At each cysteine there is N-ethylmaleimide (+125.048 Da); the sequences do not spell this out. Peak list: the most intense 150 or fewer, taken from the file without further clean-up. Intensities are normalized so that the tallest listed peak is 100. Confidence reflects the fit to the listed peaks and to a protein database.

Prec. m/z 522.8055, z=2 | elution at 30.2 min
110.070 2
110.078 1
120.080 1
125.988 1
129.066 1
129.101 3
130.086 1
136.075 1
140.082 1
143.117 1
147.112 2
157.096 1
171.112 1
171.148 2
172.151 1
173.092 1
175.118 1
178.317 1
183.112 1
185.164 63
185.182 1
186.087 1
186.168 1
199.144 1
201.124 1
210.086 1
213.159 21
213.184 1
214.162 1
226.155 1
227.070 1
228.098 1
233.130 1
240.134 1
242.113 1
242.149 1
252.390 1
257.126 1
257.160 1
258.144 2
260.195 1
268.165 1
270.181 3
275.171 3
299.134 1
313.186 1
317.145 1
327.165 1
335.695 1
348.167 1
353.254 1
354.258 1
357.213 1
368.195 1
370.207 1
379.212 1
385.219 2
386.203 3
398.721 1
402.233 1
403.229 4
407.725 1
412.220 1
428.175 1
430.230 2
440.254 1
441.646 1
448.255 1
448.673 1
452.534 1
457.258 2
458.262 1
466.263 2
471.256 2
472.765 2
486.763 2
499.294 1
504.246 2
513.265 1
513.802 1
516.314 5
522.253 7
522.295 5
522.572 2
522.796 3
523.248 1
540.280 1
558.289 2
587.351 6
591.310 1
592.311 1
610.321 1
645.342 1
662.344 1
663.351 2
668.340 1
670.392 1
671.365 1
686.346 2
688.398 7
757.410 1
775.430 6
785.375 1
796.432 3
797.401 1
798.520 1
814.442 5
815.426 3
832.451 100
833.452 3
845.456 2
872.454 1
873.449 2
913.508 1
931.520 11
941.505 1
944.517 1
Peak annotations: 129.101 y1-18 | 130.086 y1-17 | 147.112 y1 | 157.096 internal VG | 173.092 internal TA | 185.164 a2 | 186.168 a2 iso1 | 213.159 b2 | 214.162 b2 iso1 | 242.149 internal LQ | 257.126 internal QQ | 257.160 y2-18 | 258.144 y2-17 | 270.181 b3 | 275.171 y2 | 313.186 internal ALQ | 317.145 internal GSTA | 335.695 y6-18^2 | 357.213 b4 | 370.207 internal LQQ | 379.212 y7-18^2 | 385.219 y3-18 | 386.203 y3-17 | 403.229 y3 | 407.725 y8-18^2 | 440.254 b5-18 | 457.258 y9-18^2 | 466.263 y9^2 | 513.802 precursor-18^2 | 516.314 y4 | 587.351 y5 | 670.392 y6-18 | 671.365 y6-17 | 688.398 y6 | 775.430 y7 | 814.442 y8-18 | 815.426 y8-17 | 832.451 y8 | 833.452 y8 iso1 | 913.508 y9-18 | 931.520 y9
Possible sequences:
  LVGSTALQQK (high, 99%)
Mods: none
Molecular formula: C45H81N13O15
Theoretical neutral mass: 1043.5975 Da
Precursor mass error: -1.0 ppm
Share of listed intensity explained: 76%
Backbone bonds with an ion: 9 of 9
Stretches of unproven order: none

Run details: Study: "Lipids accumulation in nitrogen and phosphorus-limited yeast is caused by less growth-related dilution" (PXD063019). Species in the dataset: Yarrowia lipolytica and Rhodotorula toruloides. Sample details: strain: IFO0880; material: cells; method: label-free data-dependent acquisition, Orbitrap Fusion Lumos. Enzymatic digestion was performed using trypsin. The data were collected using HCD fragmentation.